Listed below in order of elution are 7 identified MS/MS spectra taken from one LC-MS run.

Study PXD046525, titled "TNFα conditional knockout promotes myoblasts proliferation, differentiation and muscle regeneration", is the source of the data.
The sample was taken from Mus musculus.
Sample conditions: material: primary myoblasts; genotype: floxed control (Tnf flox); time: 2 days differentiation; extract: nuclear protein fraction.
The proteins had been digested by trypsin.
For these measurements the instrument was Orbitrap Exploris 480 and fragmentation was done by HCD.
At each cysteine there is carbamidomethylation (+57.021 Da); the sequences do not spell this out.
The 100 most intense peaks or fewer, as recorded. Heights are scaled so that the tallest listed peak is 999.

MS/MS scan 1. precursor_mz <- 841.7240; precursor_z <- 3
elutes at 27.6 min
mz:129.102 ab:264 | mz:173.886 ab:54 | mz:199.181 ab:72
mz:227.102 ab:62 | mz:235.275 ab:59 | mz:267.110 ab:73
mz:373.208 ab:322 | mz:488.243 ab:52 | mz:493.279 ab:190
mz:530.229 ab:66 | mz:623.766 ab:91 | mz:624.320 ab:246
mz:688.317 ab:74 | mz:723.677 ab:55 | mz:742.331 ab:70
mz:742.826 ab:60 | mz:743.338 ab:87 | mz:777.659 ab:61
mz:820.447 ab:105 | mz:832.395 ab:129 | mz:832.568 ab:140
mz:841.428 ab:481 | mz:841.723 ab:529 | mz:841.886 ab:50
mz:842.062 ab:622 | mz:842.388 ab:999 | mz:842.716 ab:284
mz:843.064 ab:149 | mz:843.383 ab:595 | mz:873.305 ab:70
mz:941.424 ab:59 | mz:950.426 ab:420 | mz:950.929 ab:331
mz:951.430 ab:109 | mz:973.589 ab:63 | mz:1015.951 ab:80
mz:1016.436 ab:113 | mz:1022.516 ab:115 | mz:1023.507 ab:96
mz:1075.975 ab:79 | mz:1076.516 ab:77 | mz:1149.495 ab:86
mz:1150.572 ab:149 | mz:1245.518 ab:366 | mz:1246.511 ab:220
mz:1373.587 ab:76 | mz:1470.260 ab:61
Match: ILEHMPVSN(deam)QKPDTDEAEDPEK
Confidence: 0.85
Annotation: 373.208 is y3, 488.243 is y4, 688.317 is y6, 1245.518 is y11, 1373.587 is y12, 950.426 is y17++, 1015.951 is y18++, 493.279 is b4, 624.320 is b5, 820.447 is b7, 1022.516 is b9, 1150.572 is b10, 1075.975 is b19++, 129.102 is y1-H2O, 742.331 is y13-H2O++, 941.424 is y17-H2O++, 199.181 is a2, 841.723 is prec+++, 227.102 is internal PE, 267.110 is internal EH, 742.826 is y13-H2O++ M+1, 842.062 is prec+++ M+1, 950.929 is y17++ M+1, 951.430 is y17++ M+2, 1246.511 is y11 M+1

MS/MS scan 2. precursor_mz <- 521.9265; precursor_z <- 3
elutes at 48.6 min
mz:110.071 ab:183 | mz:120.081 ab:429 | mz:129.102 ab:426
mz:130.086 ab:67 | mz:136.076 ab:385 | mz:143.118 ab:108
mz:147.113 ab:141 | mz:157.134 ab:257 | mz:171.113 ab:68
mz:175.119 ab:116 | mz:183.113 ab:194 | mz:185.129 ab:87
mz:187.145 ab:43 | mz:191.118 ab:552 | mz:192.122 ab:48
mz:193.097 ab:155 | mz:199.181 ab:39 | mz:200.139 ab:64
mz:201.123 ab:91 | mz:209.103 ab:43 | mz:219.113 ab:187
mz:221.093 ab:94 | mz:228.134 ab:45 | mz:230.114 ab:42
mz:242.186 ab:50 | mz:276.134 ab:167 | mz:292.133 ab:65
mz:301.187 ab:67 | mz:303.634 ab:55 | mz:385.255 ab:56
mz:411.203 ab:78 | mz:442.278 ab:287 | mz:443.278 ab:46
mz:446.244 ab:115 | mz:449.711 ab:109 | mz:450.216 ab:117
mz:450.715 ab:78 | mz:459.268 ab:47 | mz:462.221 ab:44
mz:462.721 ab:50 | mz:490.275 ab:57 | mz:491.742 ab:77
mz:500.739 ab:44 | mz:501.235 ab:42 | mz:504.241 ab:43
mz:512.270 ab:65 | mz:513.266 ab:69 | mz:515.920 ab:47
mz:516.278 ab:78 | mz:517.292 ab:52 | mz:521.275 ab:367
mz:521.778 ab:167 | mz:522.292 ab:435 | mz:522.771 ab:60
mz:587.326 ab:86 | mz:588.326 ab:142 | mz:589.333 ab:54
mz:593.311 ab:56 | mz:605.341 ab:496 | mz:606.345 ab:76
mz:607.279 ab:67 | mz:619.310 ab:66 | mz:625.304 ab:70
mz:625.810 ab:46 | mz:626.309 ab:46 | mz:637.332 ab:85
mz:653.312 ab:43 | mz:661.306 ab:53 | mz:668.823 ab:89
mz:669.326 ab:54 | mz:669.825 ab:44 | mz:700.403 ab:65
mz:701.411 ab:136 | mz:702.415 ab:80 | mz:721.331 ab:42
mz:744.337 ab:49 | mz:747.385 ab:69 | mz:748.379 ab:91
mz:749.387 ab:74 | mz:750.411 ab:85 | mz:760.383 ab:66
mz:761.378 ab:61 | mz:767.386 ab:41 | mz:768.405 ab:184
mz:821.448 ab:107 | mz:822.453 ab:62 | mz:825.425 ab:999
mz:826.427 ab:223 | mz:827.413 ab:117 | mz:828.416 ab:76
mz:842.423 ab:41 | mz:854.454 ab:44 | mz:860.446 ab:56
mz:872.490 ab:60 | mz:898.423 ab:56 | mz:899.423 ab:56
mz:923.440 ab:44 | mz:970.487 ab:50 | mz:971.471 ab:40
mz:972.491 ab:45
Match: QVSN(deam)GHIAYFPAMK
Confidence: 0.90
Annotation: 147.113 is y1, 446.244 is y4, 593.311 is y5, 827.413 is y7, 625.304 is y11++, 668.823 is y12++, 228.134 is b2, 971.471 is b9, 129.102 is y1-H2O, 130.086 is y1-NH3, 303.634 is b6-H2O++, 200.139 is a2, 515.920 is prec-H2O+++, 110.071 is Imm-H, 120.081 is Imm-F, 136.076 is Imm-Y, 625.810 is y11++ M+1, 626.309 is y11++ M+2, 669.326 is y12++ M+1, 669.825 is y12++ M+2, 828.416 is y7 M+1

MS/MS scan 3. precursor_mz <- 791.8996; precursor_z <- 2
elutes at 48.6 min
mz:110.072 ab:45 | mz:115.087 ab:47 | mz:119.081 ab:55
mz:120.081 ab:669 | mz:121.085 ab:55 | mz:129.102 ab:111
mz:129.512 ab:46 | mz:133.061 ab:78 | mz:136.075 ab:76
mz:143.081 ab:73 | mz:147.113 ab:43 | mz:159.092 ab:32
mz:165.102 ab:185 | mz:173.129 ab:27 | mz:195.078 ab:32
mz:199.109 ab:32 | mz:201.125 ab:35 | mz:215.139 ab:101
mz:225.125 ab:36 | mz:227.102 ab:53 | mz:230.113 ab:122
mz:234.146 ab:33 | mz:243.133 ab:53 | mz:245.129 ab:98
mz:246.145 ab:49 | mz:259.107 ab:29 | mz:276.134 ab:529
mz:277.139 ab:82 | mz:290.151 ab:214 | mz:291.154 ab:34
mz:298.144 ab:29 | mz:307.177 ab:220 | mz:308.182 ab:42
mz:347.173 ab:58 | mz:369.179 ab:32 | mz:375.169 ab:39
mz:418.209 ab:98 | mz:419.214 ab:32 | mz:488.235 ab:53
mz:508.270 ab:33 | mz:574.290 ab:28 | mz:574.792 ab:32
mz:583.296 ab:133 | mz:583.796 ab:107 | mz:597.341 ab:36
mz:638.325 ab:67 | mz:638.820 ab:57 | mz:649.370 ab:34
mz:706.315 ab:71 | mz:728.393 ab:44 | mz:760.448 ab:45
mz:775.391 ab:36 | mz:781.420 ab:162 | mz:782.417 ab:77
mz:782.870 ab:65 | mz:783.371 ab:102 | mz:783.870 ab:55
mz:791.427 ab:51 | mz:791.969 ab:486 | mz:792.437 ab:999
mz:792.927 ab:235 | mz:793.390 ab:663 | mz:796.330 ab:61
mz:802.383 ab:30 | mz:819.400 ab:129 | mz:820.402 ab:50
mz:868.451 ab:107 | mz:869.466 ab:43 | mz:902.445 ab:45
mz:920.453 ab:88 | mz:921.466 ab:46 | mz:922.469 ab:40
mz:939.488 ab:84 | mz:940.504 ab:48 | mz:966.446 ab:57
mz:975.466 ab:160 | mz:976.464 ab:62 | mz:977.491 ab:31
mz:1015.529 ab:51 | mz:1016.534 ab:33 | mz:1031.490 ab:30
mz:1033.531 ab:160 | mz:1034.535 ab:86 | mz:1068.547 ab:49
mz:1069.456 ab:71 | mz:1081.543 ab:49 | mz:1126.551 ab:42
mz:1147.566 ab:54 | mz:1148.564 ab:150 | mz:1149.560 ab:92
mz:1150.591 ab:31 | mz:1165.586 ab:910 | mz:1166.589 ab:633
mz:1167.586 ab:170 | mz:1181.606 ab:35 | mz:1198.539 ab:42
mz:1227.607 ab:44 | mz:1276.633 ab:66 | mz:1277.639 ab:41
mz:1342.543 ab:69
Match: AAFQPEASPSHLTLN
Confidence: 0.99
Annotation: 133.061 is y1, 246.145 is y2, 597.341 is y5, 781.420 is y7, 868.451 is y8, 939.488 is y9, 1165.586 is y11, 583.296 is y11++, 143.081 is b2, 290.151 is b3, 418.209 is b4, 1147.566 is y11-H2O, 1148.564 is y11-NH3, 574.290 is y11-H2O++, 638.325 is y12-H2O++, 115.087 is a2, 199.109 is internal PE-CO, 215.139 is internal LT, 227.102 is internal PE, 276.134 is internal FQ, 347.173 is internal AFQ, 649.370 is internal PSHLTL, 110.072 is Imm-H, 120.081 is Imm-F, 121.085 is Imm-F M+1, 277.139 is internal FQ M+1, 291.154 is b3 M+1, 419.214 is b4 M+1, 574.792 is y11-H2O++ M+1, 583.796 is y11++ M+1, 782.417 is y7 M+1, 1149.560 is y11-NH3 M+1, 1166.589 is y11 M+1, 1167.586 is y11 M+2

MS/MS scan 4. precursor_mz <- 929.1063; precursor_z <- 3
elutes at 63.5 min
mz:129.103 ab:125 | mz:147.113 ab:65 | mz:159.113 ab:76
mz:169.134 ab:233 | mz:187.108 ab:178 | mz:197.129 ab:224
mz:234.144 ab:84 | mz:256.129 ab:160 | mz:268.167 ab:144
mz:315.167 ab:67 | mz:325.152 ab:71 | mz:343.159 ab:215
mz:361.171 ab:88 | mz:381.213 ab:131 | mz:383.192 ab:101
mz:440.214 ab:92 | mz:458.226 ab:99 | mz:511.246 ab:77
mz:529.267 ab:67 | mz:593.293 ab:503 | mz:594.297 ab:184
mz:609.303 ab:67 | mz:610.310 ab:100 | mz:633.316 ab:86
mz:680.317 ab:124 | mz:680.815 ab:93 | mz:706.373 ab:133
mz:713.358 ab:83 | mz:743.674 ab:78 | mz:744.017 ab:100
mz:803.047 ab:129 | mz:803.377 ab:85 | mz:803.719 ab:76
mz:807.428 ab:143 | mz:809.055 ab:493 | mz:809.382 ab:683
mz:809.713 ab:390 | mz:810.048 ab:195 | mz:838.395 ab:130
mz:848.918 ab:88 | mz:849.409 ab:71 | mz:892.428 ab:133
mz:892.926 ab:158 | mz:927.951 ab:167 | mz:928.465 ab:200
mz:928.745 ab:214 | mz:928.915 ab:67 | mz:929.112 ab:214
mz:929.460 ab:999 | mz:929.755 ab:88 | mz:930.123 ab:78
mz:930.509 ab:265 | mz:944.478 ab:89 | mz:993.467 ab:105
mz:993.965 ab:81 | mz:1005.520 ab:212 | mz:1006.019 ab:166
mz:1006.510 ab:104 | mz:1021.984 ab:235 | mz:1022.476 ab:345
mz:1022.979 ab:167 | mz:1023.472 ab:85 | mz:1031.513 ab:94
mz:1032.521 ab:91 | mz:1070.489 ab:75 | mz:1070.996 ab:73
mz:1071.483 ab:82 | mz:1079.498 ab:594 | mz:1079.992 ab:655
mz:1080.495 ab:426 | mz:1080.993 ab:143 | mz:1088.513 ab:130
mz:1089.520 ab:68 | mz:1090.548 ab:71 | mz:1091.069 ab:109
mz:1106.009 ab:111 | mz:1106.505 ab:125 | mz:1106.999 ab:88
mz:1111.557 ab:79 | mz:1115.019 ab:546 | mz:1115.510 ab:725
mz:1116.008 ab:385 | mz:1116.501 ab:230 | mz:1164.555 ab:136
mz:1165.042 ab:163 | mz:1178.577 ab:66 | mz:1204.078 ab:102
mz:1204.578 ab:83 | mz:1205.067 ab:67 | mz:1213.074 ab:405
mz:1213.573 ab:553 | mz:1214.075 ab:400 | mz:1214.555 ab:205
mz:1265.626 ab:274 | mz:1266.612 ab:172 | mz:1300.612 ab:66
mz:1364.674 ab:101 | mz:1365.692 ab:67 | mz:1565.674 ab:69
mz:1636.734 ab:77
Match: VSSSPVAN(deam)GMASGSSTVSFSHTLPDFSK
Confidence: 0.99
Annotation: 147.113 is y1, 234.144 is y2, 381.213 is y3, 593.293 is y5, 706.373 is y6, 807.428 is y7, 944.478 is y8, 1031.513 is y9, 1178.577 is y10, 1265.626 is y11, 633.316 is y11++, 1364.674 is y12, 848.918 is y16++, 892.428 is y17++, 993.467 is y19++, 1021.984 is y20++, 1079.498 is y21++, 1115.019 is y22++, 1164.555 is y23++, 1213.074 is y24++, 187.108 is b2, 361.171 is b4, 458.226 is b5, 129.103 is y1-H2O, 1070.489 is y21-H2O++, 1106.009 is y22-H2O++, 1204.078 is y24-H2O++, 256.129 is b3-H2O, 343.159 is b4-H2O, 440.214 is b5-H2O, 610.310 is b7-H2O, 1071.483 is b12-H2O, 1088.513 is b23-NH3++, 159.113 is a2, 169.134 is internal PV-CO, 197.129 is internal PV, 268.167 is internal PVA, 383.192 is internal PVAN(deam), 594.297 is y5 M+1, 892.926 is y17++ M+1, 993.965 is y19++ M+1, 1032.521 is y9 M+1, 1070.996 is y21-H2O++ M+1, 1079.992 is y21++ M+1, 1080.495 is y21++ M+2, 1080.993 is y21++ M+3, 1106.505 is y22-H2O++ M+1, 1106.999 is y22-H2O++ M+2, 1204.578 is y24-H2O++ M+1, 1213.573 is y24++ M+1, 1214.075 is y24++ M+2

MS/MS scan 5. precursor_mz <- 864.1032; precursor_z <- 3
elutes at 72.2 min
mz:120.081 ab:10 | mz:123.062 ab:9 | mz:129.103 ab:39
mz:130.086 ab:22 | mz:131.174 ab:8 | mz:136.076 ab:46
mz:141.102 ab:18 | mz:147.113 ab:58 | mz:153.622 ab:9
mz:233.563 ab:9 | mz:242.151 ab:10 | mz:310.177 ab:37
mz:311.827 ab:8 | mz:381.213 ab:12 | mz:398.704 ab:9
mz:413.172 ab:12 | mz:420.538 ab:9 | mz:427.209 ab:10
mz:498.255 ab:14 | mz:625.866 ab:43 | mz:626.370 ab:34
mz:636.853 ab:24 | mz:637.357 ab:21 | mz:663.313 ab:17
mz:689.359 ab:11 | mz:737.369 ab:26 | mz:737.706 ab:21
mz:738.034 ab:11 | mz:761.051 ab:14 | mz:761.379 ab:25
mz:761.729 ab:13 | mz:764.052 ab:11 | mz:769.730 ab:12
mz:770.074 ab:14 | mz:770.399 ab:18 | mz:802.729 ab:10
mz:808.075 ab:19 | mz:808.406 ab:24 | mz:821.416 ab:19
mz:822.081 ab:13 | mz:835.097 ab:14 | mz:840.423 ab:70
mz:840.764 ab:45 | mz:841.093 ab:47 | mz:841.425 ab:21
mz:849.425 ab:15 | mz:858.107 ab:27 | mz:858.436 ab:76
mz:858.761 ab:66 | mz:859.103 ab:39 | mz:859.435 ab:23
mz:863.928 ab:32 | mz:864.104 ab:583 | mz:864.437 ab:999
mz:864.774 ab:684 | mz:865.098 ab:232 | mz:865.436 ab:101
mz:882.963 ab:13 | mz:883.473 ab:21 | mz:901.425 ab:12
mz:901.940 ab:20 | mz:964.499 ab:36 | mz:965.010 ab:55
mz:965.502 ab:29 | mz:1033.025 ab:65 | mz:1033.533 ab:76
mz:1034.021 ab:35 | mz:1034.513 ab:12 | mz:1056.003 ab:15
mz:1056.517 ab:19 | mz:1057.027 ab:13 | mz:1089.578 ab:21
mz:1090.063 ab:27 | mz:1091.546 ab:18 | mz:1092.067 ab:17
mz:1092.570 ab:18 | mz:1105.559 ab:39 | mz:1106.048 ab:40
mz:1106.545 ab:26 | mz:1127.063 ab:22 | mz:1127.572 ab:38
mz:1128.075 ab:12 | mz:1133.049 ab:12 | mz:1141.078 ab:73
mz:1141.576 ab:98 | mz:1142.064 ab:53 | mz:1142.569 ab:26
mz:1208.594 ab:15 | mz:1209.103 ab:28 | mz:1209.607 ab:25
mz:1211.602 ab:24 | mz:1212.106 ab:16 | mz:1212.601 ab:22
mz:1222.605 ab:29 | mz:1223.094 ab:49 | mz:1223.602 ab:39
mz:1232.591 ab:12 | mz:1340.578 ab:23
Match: APDELHYTYLDTFGRPVIVAYK + a sodium ion in place of a proton (+21.982 Da) (site open)
Confidence: 0.90
Annotation: 147.113 is y1, 310.177 is y2, 381.213 is y3, 625.866 is y11++, 882.963 is y15++, 964.499 is y16++, 1033.025 is y17++, 1089.578 is y18++, 769.730 is y19+++, 1211.602 is y20++, 808.075 is y20+++, 840.423 is y21+++, 413.172 is b4, 663.313 is b6, 1340.578 is b11, 901.425 is b15++, 1056.003 is b18++, 1105.559 is b19++, 1141.078 is b20++, 1222.605 is b21++, 129.103 is y1-H2O, 130.086 is y1-NH3, 141.102 is a2, 858.107 is prec-H2O+++, 858.436 is prec-NH3+++, 864.104 is prec+++, 120.081 is Imm-F, 136.076 is Imm-Y, 626.370 is y11++ M+1, 808.406 is y20+++ M+1, 840.764 is y21+++ M+1, 841.093 is y21+++ M+2, 841.425 is y21+++ M+3, 864.437 is prec+++ M+1, 864.774 is prec+++ M+2, 883.473 is y15++ M+1, 1033.533 is y17++ M+1, 1141.576 is b20++ M+1, 1212.106 is y20++ M+1, 1212.601 is y20++ M+2

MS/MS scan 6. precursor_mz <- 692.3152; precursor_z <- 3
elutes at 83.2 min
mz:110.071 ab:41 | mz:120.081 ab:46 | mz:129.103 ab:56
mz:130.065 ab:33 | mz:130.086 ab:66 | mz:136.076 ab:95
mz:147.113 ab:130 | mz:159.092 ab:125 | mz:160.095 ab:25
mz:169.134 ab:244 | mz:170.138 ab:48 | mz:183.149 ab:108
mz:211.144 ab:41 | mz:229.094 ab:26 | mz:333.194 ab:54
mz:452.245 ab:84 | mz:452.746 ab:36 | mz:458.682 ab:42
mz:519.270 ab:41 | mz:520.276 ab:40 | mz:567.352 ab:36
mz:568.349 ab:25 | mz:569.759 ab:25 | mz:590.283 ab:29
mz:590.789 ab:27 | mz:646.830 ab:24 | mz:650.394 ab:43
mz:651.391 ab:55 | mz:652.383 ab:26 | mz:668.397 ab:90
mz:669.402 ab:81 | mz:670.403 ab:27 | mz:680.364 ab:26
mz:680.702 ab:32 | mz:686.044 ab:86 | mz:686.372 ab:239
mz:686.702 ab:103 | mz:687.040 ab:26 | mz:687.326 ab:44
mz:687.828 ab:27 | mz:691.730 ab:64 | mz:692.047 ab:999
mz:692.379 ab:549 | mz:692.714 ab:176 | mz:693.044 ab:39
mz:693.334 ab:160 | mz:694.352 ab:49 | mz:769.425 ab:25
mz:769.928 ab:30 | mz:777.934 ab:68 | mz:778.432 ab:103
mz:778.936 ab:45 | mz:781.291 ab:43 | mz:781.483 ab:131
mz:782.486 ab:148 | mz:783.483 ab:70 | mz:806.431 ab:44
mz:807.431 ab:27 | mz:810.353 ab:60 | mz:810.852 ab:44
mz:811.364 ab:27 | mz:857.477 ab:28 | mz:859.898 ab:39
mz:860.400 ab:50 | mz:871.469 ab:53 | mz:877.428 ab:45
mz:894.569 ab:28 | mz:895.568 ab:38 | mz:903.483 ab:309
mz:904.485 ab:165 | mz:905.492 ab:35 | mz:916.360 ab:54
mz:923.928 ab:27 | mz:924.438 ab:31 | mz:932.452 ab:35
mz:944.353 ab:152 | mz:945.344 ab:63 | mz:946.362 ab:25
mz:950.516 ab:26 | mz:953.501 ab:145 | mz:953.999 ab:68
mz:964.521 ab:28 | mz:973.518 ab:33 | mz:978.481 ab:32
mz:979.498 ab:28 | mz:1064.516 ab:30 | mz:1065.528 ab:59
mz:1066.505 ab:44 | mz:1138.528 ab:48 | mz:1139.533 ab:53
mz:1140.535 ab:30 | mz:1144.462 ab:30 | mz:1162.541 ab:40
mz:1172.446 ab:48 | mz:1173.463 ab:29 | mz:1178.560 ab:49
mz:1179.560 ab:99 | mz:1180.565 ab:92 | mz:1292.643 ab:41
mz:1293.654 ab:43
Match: NNQVMDGYPMPIGQFWR with a sodium ion in place of a proton (+21.982 Da); the site is not settled
Confidence: 0.90
Annotation: 806.431 is y6, 903.483 is y7, 452.245 is y7++, 810.353 is y13++, 859.898 is y14++, 923.928 is y15++, 229.094 is b2, 781.291 is b7, 944.353 is b8, 1172.446 is b10, 916.360 is a8, 120.081 is Imm-F, 136.076 is Imm-Y, 159.092 is Imm-W, 160.095 is Imm-W M+1, 452.746 is y7++ M+1, 807.431 is y6 M+1, 810.852 is y13++ M+1, 860.400 is y14++ M+1, 904.485 is y7 M+1, 905.492 is y7 M+2, 924.438 is y15++ M+1

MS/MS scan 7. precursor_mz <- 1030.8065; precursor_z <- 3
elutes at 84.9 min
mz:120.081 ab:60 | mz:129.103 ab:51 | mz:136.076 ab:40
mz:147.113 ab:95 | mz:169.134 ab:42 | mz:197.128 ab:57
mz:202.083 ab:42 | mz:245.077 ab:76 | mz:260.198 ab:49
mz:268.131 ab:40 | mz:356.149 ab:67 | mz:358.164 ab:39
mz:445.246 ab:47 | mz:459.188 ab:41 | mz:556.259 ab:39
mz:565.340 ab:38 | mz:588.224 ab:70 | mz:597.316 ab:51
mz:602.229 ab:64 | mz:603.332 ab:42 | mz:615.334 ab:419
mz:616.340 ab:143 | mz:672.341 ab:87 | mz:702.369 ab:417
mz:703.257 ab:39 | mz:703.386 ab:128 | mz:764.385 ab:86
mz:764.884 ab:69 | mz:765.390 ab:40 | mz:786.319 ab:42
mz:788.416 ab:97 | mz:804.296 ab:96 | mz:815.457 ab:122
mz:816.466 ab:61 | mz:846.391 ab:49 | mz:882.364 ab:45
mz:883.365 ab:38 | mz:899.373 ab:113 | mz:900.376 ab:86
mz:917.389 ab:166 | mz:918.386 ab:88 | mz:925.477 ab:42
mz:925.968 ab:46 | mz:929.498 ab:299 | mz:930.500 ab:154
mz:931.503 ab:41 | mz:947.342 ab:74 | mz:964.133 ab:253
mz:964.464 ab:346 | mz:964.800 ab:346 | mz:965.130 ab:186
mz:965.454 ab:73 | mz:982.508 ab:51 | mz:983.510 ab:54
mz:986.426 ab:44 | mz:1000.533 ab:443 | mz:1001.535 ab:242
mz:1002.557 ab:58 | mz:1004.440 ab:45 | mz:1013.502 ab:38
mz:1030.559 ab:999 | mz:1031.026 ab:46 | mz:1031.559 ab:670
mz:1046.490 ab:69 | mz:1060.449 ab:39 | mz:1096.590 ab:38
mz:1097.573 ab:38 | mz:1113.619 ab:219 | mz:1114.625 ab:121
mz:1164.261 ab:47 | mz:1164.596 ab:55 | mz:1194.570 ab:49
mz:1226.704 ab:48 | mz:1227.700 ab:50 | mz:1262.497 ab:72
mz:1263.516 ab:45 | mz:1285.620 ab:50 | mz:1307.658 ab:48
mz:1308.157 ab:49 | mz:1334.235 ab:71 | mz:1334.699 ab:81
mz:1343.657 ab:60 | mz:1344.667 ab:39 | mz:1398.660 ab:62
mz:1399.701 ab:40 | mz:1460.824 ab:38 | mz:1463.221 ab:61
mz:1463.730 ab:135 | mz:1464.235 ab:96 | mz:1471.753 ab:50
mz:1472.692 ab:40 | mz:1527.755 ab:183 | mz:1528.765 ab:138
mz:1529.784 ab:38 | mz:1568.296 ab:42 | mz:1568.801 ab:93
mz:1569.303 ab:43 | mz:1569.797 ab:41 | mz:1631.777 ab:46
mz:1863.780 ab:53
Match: NSEQEDTLSEELDEDELLANLSPEELK at M+1
Confidence: 0.90
Annotation: 147.113 is y1, 260.198 is y2, 615.334 is y5, 702.369 is y6, 815.457 is y7, 929.498 is y8, 1000.533 is y9, 1113.619 is y10, 1226.704 is y11, 202.083 is b2, 459.188 is b4, 588.224 is b5, 703.257 is b6, 804.296 is b7, 917.389 is b8, 1262.497 is b11, 129.103 is y1-H2O, 983.510 is y9-NH3, 1096.590 is y10-NH3, 899.373 is b8-H2O, 245.077 is internal ED, 356.149 is internal PEE, 358.164 is internal ELD, 616.340 is y5 M+1, 816.466 is y7 M+1, 900.376 is b8-H2O M+1, 918.386 is b8 M+1, 930.500 is y8 M+1, 931.503 is y8 M+2, 1001.535 is y9 M+1, 1114.625 is y10 M+1, 1227.700 is y11 M+1